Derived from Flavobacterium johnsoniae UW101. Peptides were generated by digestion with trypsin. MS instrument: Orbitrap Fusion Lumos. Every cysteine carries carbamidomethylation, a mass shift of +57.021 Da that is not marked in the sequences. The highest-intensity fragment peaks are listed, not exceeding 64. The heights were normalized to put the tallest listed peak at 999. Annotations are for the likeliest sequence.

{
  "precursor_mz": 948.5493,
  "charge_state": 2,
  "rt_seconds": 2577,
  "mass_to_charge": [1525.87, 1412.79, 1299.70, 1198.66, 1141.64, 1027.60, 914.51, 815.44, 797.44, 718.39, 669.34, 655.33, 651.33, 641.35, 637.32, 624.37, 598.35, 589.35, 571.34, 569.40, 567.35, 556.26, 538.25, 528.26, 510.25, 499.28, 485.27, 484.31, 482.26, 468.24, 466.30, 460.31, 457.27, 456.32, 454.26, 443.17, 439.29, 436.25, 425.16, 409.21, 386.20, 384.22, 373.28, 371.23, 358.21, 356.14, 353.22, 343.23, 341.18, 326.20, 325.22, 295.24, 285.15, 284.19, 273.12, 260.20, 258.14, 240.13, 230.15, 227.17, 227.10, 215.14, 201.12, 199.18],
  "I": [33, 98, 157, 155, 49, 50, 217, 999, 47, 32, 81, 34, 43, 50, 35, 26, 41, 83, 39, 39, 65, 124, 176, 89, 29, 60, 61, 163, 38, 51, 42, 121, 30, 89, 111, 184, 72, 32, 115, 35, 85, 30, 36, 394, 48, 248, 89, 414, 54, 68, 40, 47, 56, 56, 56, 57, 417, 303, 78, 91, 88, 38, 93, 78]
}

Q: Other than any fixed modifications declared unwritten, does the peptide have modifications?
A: No reportable modification.

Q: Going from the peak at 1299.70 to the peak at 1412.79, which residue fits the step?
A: Observed 113.09, residue mass 113.08, matched to leucine or isoleucine (L/I).

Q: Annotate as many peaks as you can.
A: y2 260.20, y3 373.28, y4 460.31, y5 589.35, y6 718.39, y7 815.44, y8 914.51, y9 1027.60, y10 1141.64, y11 1198.66, y12 1299.70, y13 1412.79, y14 1525.87, b2 201.12, b3 258.14, b4 371.23, b5 484.31, y5-H2O 571.34, y7-H2O 797.44, y12-H2O++ 641.35, b3-H2O 240.13, b4-H2O 353.22, b5-H2O 466.30, a3 230.15, a4 343.23, a5 456.32, internal-II-CO 199.18, internal-LT 215.14, internal-PE 227.10, internal-II 227.17, internal-TGN 273.12, internal-GII 284.19, internal-GNI 285.15, internal-PEE 356.14, internal-GNIV 384.22, internal-LTGN 386.20, internal-PEES 443.17, internal-PEESI 556.26, internal-PEESIL 669.34

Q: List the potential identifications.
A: ISGIILTGNIVPEESILK (firm)